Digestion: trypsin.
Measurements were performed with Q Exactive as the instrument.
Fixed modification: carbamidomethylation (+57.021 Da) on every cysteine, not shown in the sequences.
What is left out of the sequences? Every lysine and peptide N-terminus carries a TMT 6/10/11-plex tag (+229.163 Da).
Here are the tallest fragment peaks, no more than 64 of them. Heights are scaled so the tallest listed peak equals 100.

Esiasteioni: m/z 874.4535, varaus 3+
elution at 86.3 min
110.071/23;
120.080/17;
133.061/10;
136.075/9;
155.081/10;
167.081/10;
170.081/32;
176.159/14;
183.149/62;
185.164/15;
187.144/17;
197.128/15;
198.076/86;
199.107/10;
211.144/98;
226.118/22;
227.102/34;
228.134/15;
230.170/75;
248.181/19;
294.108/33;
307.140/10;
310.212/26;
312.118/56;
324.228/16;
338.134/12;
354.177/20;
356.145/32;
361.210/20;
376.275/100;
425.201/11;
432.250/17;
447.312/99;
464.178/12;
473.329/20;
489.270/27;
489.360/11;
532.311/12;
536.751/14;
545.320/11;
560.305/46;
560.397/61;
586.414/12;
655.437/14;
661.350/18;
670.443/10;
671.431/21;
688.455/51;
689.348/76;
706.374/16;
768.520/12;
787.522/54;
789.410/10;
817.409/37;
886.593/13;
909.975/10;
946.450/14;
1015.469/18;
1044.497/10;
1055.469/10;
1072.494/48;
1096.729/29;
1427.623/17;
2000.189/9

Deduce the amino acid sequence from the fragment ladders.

The precursor ion (m/z 874.4535, charge 3+) has a neutral mass of 2620.339 Da.

y ladder from the C-terminus, baseline water + proton = 19.018:
y1 376.275: +357.257 = K(+229.16)
y2 447.312: +71.037 = A
y3 560.397: +113.085 = L/I
y4 688.455: +128.058 = Q
y5 787.522: +99.067 = V
y6 886.593: +99.071 = V
y8 1096.729: +210.136 = perhaps L/I + P (order unknown)
Mass difference, last y ion to MH+: 1524.62 = residues left unassigned

The b series goes from the N-terminus, and its starting value is a proton (1.007):
b1 361.210: +360.203 = M with the terminal +229.16
b2 432.250: +71.040 = A
b3 489.270: +57.020 = G
b4 560.305: +71.035 = A
b5 689.348: +129.043 = E
b6 817.409: +128.061 = Q
b7 946.450: +129.041 = E

Between the cleavages of b 946.450 and y 1096.729, by the precursor mass: 579.17 = residues left unassigned

Result: MAGAEQE(579.17 Da)(210.136 Da)VVQLAK, incomplete where a mass is shown. Each L may be isoleucine.

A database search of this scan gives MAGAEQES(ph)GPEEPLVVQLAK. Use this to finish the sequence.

579.17: S(ph)GPEE, 579.158 by calculation
210.136: PL, 210.137 by calculation
Calculated mass 2620.323 Da; observed 2620.339 Da.

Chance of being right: 90%
Interpreted peaks: y1 = 376.28; y2 = 447.31; int. PL = 211.14; b5 = 689.35; whole tag = 230.17; int. PL-CO = 183.15; y3 = 560.40; y5 = 787.52; y4 = 688.46; b9-H3PO4 = 1072.49; b4 = 560.31; b6 = 817.41; int. PE = 227.10; int. PEE = 356.15; y8 = 1096.73; b3 = 489.27; int. PLV = 310.21; y4-NH3 = 671.43; b1 = 361.21; a5 = 661.35; b8-H3PO4 = 1015.47; b2 = 432.25; b12-H3PO4 = 1427.62; int. VQ = 228.13; b7 = 946.45; y6 = 886.59; a4 = 532.31; int. PEE-H2O = 338.13; y4-H2O = 670.44; int. PE-CO = 199.11; int. GP = 155.08; a6 = 789.41